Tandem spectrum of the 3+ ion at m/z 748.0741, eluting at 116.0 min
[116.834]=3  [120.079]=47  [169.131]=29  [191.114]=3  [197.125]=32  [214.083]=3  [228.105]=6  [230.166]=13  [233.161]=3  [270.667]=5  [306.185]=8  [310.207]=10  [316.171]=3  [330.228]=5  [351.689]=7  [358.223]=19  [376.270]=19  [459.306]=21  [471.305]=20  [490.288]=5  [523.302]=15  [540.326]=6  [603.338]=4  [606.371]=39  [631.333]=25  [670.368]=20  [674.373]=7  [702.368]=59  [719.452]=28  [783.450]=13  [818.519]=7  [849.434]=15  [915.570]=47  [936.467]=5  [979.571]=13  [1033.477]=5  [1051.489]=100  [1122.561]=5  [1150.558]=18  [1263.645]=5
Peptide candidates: {"[+229.1629]-QIC[+57.0215]AFSDVLPVLFM[+15.9949]K[+229.1629]": "very strong"}
Mods: a TMT 6/10/11-plex tag on the N-terminus, carbamidomethylation on C3, oxidation on M14 and a TMT 6/10/11-plex tag on K15
Formula: C98[13C]8H170N20[15N]2O26S2
Monoisotopic mass: 2241.2307 Da
Precursor error: -13.5 ppm
Matched intensity: 93%
Bond coverage: 13 of 14
Source protein: Protein AAR2 homolog (Aar2, Q9D2V5)
Residues: 154-168
Precursor neutral mass: 2241.200 Da
Stretches of unproven order: P10-V11
Assigned peaks:
y1 376.270
y2 523.302
y3 670.368
y4 783.450
y6 979.571
y6^2+ 490.288
b1 358.223
b2 471.305
b3 631.333
b4 702.368
b5 849.434
b6 936.467
b7 1051.489
b8 1150.558
b9 1263.645
y2-64 459.306
y3-64 606.371
y4-64 719.452
y5-64 818.519
y6-64 915.570
b7-18 1033.477
a1 330.228
a3 603.338
a4 674.373
a8 1122.561
int(PV-28) 169.131
int(PV) 197.125
int(VLP) 310.207
imm F 120.079
whole tag 230.166

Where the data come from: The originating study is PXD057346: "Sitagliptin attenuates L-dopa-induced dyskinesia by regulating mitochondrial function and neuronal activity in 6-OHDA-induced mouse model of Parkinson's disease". The sample was obtained from Mus musculus. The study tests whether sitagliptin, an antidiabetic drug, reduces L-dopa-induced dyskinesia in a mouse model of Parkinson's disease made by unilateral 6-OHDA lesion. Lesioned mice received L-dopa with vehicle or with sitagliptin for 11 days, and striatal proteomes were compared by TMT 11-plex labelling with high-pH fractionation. Digested with trypsin. Instrument = Orbitrap Exploris 240; fragmentation = HCD.